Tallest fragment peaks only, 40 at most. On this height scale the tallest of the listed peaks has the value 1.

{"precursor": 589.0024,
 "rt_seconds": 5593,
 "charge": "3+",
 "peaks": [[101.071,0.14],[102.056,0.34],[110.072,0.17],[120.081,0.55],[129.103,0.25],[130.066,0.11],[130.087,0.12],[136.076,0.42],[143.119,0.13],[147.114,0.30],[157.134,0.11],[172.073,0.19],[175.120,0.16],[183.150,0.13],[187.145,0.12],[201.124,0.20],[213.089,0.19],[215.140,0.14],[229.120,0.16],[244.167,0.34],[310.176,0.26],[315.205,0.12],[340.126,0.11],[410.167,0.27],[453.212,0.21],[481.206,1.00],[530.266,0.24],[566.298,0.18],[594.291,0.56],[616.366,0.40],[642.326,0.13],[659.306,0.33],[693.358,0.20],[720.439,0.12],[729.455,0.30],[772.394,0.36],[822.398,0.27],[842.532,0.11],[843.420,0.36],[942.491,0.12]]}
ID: GNAGGIQPDLLISLTAPK, fairly high, 90%
Modified residues: none
Error: +4.1 ppm
Share of listed intensity explained: 26%
Precursor neutral mass: 1763.985 Da
Residues the ladder does not order: G1-N2, A3-L10, S13-T15
Fragment assignments:
616.37 y6
244.17 y2
147.11 y1
729.46 y7
129.10 y1-H2O
453.21 b6-NH3
172.07 b2
101.07 immonium Q
130.09 y1-NH3
315.21 y3
340.13 b5-NH3
842.53 y8

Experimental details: The sample was sourced from Homo sapiens. Sample details: strain: U-2 OS; material: cells. Proteins were digested with trypsin. Measured on Q Exactive HF (HCD).